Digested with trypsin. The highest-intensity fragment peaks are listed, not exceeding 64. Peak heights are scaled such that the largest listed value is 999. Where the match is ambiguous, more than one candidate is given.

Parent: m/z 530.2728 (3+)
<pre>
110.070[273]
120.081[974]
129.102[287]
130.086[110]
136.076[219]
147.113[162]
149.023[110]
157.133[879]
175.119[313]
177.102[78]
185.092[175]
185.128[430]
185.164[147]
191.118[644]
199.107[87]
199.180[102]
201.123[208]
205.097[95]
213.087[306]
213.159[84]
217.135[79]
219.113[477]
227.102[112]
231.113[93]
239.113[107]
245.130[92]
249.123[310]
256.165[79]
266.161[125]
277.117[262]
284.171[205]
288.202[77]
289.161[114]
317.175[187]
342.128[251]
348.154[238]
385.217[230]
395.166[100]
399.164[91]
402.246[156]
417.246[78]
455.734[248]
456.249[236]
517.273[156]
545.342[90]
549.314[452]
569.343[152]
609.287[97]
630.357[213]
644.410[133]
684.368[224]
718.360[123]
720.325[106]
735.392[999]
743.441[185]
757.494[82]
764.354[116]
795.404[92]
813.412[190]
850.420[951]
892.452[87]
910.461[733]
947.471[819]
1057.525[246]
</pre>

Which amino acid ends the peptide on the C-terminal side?
Lysine, symbol K.

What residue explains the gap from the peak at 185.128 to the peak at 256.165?
The gap amounts to 71.037; the matching residue is alanine (A) at residue mass 71.037.

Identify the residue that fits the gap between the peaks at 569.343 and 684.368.
The distance between the peaks is 115.025, which fits the residue mass of aspartate (D), 115.027.

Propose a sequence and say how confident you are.
ALAFEFPEDLATHK - 99%

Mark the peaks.
120.081: imm F; 157.133: a2+; 910.461: y8+; 185.128: b2+; 129.102: y1-H2O+; 110.070: imm H; 342.128: int PED; 455.734: y8++; 1057.525: y9+; 348.154: int AFE; 385.217: y3+; 684.368: y6+; 284.171: y2+; 813.412: y7+; 147.113: y1+; 569.343: y5+; 266.161: y2-H2O+; 130.086: y1-NH3+; 795.404: y7-H2O+; 892.452: y8-H2O+; 256.165: b3+
Looks chimeric with: IPDWFLNR [z=2] - 175.119: y1+; 289.161: y2+; 402.246: y3+; 549.314: y4+; 735.392: y5+; 850.420: y6+; 947.471: y7+